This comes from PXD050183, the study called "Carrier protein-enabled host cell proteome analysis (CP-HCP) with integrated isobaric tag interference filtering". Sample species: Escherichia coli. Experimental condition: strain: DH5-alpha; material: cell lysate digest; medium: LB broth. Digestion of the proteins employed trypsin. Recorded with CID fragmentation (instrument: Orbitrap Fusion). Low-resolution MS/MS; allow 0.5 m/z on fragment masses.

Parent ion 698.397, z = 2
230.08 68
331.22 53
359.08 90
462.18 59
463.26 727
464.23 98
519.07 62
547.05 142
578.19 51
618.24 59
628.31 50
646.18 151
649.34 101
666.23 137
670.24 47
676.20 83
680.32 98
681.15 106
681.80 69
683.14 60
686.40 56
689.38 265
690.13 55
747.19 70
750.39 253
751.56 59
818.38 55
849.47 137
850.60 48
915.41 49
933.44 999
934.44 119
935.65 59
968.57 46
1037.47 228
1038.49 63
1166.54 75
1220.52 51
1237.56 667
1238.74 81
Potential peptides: {"[TMT6plex]-ESTVTADSK[TMT6plex]": "99%"}
Modifications: a TMT 6/10/11-plex tag on the N-terminus and a TMT 6/10/11-plex tag on K9 | Molecular formula: C53[13C]8H104N12[15N]2O22 | Calculated mass: 1394.7659 Da | Explained intensity: 66% | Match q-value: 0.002 | Protein: Alpha-ketoglutarate permease (kgtP, P0AEX3) | Neutral mass: 1394.779 Da | Specificity: one end was not made by the enzyme
Explained peaks: b7 at 933.44, y2 at 463.26, precursor-H2O++ at 689.38, y5 at 750.39, y8 at 1037.47, b4 at 646.18, b3 at 547.05, y6 at 849.47, b7 iso1 at 934.44, y4 at 649.34, y2 iso1 at 464.23, b1 at 359.08, y8 iso1 at 1038.49, y5 iso1 at 751.56, a4 at 618.24, b6 at 818.38, a1 at 331.22, y3 at 578.19, b4-H2O at 628.31, b7-H2O at 915.41, y6 iso1 at 850.60